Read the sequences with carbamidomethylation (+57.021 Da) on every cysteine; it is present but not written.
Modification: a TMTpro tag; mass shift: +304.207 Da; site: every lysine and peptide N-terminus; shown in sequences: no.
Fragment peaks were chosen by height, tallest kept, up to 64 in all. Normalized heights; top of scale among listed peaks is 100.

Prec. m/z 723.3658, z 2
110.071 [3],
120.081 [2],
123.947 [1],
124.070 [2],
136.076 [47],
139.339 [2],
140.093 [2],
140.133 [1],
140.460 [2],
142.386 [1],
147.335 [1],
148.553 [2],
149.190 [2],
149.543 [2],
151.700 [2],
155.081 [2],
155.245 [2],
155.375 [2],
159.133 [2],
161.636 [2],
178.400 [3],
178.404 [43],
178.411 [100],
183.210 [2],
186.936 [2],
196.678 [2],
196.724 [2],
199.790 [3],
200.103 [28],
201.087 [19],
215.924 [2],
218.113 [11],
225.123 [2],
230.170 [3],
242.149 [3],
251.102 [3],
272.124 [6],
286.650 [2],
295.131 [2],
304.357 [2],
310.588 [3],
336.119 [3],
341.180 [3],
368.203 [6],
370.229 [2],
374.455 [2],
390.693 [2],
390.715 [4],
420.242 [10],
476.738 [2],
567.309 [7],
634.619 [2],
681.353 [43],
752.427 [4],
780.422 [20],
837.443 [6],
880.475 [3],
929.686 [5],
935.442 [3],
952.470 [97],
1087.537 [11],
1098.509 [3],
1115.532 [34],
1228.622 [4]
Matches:
#1 DFNVGDYIQA (prob. 0.99)
PTMs: only the fixed ones | Elemental formula: C59[13C]7H97N13[15N]2O21 | Monoisotopic mass: 1444.7159 Da | Precursor mass error: +0.8 ppm | Share of listed intensity explained: 60% | Backbone bonds with an ion: 8 of 9 | Protein: Glycogen phosphorylase, liver form (PYGL, P06737) | Observed mass: 1444.717 Da
Annotated peaks: 120.08 Imm-F | 136.08 Imm-Y | 200.10 y2-18 | 201.09 y2-17 | 218.11 y2 | 242.15 IQ internal | 272.12 VGD internal | 336.12 GDY internal | 420.24 b1 | 567.31 b2 | 681.35 b3 | 752.43 a4 | 780.42 b4 | 837.44 b5 | 935.44 b6-17 | 952.47 b6 | 1087.54 a7 | 1098.51 b7-17 | 1115.53 b7 | 1228.62 b8

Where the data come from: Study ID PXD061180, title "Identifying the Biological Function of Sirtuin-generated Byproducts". This sample is of Homo sapiens origin. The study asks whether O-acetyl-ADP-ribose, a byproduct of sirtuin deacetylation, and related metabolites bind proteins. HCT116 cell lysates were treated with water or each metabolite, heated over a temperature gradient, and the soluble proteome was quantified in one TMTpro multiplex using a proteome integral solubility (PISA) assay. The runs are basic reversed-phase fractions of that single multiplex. Recorded for this sample: strain: HCT116; material: cell lysate; extract: soluble fraction after 48-58 °C heat gradient; multiplexed treatments: water control, O-acetyl-ADP-ribose, ADP-ribose, nicotinamide, NAD, AMP (1 mM each). The proteins underwent trypsin digestion. Fragmentation by HCD; spectra measured on Orbitrap Fusion Lumos.